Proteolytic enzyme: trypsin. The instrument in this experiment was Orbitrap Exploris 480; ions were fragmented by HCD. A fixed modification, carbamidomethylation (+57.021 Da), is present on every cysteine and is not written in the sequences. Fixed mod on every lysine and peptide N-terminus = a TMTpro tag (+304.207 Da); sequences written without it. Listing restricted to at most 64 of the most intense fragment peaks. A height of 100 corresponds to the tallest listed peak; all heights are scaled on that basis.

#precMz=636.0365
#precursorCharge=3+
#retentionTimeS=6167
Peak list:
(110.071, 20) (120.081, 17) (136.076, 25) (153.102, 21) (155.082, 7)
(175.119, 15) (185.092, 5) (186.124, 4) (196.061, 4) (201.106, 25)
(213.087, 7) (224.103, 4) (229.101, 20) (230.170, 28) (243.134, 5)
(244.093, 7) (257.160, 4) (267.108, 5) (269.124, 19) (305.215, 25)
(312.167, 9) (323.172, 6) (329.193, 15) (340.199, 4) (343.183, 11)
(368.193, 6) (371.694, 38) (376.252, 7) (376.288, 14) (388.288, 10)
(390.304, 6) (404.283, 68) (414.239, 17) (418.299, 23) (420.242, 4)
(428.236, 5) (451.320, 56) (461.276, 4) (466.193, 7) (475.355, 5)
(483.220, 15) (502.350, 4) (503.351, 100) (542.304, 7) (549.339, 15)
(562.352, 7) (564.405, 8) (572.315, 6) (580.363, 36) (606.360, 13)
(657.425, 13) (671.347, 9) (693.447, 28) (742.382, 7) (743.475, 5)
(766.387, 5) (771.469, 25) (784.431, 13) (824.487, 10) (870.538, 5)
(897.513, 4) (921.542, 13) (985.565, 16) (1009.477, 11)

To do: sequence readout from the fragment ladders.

Charge 3+ and m/z 636.0365 put the neutral mass of the precursor at 1905.088 Da.

y ladder, read from the C-terminal end, beginning with water plus a proton (19.018):
y1 451.320: +432.302 = K(+304.21)
y2 580.363: +129.043 = E
y3 693.447: +113.084 = L/I
y4 824.487: +131.040 = M
y5 921.542: +97.055 = P
Gap between the last y ion and the whole peptide (MH+): 984.55 = an unresolved gap

b-ion series, N-terminus onward, starting at 1.007 (a proton):
b1 404.283: +403.276 = V with the terminal +304.21
b2 503.351: +99.068 = V
b4 657.425: +154.074 = perhaps G + P (order unknown)
b5 771.469: +114.044 = N
b6 870.538: +99.069 = V
b7 985.565: +115.027 = D

These steps get as far as VV{154.074}NVDPMLEK, leaving the gaps open. Any L could be I.

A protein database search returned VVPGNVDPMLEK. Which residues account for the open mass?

PG weighs 154.074, for the gap of 154.074.
Calculated mass 1905.089 Da; observed 1905.088 Da.

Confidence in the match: confident, 99%
Annotation: 155.08 [int PG], 185.09 [int DP-CO], 201.11 [int PM-CO], 213.09 [int DP], 229.10 [int PM], 243.13 [int LE], 269.12 [int PGN], 305.22 [intact tag], 368.19 [int VPGN], 376.29 [a1], 404.28 [b1], 451.32 [y1], 461.28 [y5++], 475.36 [a2], 483.22 [int PGNVD], 503.35 [b2], 562.35 [y2-H2O], 580.36 [y2], 657.43 [b4], 693.45 [y3], 743.48 [a5], 771.47 [b5], 824.49 [y4], 870.54 [b6], 921.54 [y5], 985.57 [b7]
Looks chimeric with: LMGCQDILENVPGR (3+, m/z 636.00): 175.12 [y1], 329.19 [y3], 542.30 [y5], 549.34 [b2], 606.36 [b3], 671.35 [y6], 766.39 [b4], 784.43 [y7], 897.51 [y8], 1009.48 [b6]